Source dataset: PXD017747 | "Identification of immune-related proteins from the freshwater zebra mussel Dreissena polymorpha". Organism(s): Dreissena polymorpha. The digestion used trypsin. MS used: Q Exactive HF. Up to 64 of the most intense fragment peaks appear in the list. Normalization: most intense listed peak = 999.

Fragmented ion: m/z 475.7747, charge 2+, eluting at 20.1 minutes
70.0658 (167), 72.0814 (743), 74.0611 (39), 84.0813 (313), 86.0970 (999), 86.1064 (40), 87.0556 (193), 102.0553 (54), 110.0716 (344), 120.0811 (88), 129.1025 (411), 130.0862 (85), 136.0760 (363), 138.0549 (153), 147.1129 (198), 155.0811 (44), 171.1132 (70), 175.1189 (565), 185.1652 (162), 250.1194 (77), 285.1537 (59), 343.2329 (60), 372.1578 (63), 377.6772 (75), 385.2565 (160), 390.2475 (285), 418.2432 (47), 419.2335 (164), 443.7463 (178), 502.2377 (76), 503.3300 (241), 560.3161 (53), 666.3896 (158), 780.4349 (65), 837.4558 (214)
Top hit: LGNYISKR (prob. 99%)
Monoisotopic mass: 949.5345 Da; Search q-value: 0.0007; Protein: GST N-terminal domain-containing protein (DPMN_005030, A0A9D4MRC7); Species: Dreissena polymorpha; Neutral mass: 949.535 Da; Order taken from the database: S6-K7
Annotated peaks: 84.0813 (imm(K-NH3)), 86.0970 (imm(L/I)), 87.0556 (imm(N)), 136.0760 (imm(Y)), 171.1132 (b2), 175.1189 (y1), 285.1537 (b3), 390.2475 (y3), 419.2335 (y7^2), 503.3300 (y4), 666.3896 (y5), 780.4349 (y6), 837.4558 (y7)